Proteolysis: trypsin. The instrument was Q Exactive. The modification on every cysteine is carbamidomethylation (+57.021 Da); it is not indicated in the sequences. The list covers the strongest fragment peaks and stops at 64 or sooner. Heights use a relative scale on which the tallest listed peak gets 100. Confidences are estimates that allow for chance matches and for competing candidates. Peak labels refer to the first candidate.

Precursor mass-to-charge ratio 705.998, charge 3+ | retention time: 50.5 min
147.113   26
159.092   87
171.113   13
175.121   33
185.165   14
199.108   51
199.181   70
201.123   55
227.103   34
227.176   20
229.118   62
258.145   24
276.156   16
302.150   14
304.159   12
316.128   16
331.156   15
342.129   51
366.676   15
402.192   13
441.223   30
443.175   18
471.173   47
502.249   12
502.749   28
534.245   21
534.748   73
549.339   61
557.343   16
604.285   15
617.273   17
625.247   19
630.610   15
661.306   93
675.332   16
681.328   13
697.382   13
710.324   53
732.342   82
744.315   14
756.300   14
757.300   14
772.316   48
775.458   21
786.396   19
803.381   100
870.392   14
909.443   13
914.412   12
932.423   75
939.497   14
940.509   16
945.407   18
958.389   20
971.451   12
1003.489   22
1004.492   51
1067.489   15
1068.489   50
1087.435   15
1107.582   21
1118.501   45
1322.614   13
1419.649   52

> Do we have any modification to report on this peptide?
Nope.

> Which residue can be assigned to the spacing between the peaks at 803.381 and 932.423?
Peak-to-peak difference 129.042; matches glutamate (E), residue mass 129.043.

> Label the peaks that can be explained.
803.38 [y7], 661.31 [y5], 159.09 [W immonium], 732.34 [y6], 932.42 [y8], 199.18 [a2], 710.32 [y12++], 1419.65 [y12], 342.13 [internal PED], 199.11 [internal PE-CO], 471.17 [internal PEDE], 1118.50 [y9], 227.10 [internal PE], 175.12 [y1], 441.22 [y3], 227.18 [b2], 625.25 [internal PEDEPG], 945.41 [y16++], 617.27 [internal PGFWE], 316.13 [internal WE], 366.68 [y6++], 331.16 [y5++], 630.61 [y16+++], 604.29 [y4], 302.15 [internal PGF], 402.19 [y7++], 304.16 [y2], 914.41 [y8-H2O]

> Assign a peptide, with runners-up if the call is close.
  LLPEDEPGFWEAAGYHER (99%)